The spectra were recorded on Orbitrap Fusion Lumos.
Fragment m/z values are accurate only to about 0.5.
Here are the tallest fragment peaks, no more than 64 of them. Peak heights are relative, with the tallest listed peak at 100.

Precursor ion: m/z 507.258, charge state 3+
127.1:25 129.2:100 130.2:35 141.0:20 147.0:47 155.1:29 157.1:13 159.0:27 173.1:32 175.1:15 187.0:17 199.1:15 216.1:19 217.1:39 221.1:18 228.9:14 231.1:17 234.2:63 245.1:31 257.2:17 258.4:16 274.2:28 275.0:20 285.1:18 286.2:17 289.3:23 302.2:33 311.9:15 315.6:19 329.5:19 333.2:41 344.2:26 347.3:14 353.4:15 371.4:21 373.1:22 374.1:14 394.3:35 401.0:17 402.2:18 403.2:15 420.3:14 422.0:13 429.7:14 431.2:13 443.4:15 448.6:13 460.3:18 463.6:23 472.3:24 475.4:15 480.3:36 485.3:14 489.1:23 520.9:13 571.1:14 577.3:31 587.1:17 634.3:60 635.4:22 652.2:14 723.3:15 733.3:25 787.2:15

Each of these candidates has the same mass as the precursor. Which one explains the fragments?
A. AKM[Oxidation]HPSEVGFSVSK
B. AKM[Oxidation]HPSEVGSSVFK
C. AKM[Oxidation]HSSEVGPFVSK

The answer is C. The number of matched b and y ions is 8 for A, 7 for B and 19 for C.

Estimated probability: 99%
Annotated peaks: 147.0: y1, 234.2: y2, 333.2: y3, 480.3: y4, 577.3: y5, 634.3: y6, 733.3: y7, 475.4: y9++, 571.1: b5, 787.2: b7, 394.3: b7++, 472.3: b9++, 520.9: b10++, 129.2: y1-H2O, 216.1: y2-H2O, 635.4: y6 isotope